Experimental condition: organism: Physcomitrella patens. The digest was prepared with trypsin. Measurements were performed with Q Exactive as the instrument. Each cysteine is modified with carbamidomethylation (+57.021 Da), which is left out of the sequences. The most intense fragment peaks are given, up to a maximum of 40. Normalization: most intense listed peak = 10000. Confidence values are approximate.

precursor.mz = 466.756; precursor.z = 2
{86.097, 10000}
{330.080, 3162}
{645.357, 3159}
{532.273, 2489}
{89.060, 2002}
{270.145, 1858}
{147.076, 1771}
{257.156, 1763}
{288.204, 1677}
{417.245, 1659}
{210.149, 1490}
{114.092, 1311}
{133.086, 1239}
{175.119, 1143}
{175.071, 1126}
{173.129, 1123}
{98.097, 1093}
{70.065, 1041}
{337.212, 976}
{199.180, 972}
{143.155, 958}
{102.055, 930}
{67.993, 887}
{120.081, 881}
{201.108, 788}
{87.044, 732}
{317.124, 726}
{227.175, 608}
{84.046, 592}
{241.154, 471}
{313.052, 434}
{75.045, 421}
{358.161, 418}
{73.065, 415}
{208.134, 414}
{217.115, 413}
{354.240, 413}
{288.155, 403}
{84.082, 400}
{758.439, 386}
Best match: SSLLDELR
Confidence in the match: almost certain
Mods: none; Matched intensity: 55%; Bonds covered: 6 of 7; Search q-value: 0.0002; Neutral mass: 931.497 Da; Order not fixed by the main ion series: none
Annotation:
86.10	imm. L/I
645.36	y5
532.27	y4
270.15	b3-H2O
147.08	a2
288.20	y2
417.25	y3
175.12	y1
175.07	b2
199.18	internal LL-CO
102.06	imm. E
227.18	internal LL
84.05	imm. E-H2O
358.16	internal LDE
288.16	b3
758.44	y6